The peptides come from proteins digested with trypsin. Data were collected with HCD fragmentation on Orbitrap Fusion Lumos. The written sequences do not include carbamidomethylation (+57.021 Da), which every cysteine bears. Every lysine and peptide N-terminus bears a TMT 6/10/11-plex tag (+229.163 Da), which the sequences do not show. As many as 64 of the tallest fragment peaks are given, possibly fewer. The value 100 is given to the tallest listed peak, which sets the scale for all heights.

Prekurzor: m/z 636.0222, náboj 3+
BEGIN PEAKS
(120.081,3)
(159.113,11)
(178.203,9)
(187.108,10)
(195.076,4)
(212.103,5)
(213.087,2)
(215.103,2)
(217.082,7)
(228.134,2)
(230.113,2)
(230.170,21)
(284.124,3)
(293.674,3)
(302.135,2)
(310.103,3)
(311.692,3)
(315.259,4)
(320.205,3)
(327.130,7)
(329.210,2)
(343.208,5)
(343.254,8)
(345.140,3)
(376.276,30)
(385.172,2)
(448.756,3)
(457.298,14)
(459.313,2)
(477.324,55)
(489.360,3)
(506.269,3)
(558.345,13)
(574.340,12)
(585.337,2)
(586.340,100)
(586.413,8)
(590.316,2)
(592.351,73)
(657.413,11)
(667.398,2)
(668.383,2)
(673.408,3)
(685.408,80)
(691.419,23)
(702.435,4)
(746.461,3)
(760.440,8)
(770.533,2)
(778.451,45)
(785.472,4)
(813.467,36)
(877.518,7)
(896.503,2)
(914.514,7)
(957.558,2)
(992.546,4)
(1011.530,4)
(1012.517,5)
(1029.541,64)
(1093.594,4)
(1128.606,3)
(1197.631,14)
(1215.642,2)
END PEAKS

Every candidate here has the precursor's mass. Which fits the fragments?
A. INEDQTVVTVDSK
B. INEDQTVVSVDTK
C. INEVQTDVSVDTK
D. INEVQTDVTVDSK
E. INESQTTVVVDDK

Best fit: C
Matched b and y ions stand at 8 for A, 12 for B, 17 for C, 13 for D and 4 for E.

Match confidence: confident, 99%
Interpreted peaks: 586.34: b3+ | 685.41: b4+ | 592.35: y3+ | 1029.54: b7+ | 477.32: y2+ | 778.45: y5+ | 813.47: b5+ | 376.28: y1+ | 691.42: y4+ | 230.17: whole tag | 457.30: b2+ | 1197.63: b9-H2O+ | 558.35: a3+ | 574.34: y3-H2O+ | 657.41: a4+ | 159.11: int VS-CO | 187.11: int VS | 343.25: b1+ | 760.44: y5-H2O+ | 877.52: y6+ | 217.08: int TD | 914.51: b6+ | 327.13: int QTD-H2O | 1012.52: b7-NH3+ | 212.10: int QT-H2O | 992.55: y7+ | 1093.59: y8+ | 1011.53: b7-H2O+ | 785.47: a5+ | 315.26: a1+ | 284.12: int DVS-H2O | 1128.61: b8+ | 673.41: y4-H2O+ | 345.14: int QTD | 228.13: int VQ | 667.40: b4-H2O+ | 459.31: y2-H2O+ | 230.11: int QT | 1215.64: b9+ | 302.14: int DVS | 215.10: int DV | 896.50: b6-H2O+ | 668.38: b4-NH3+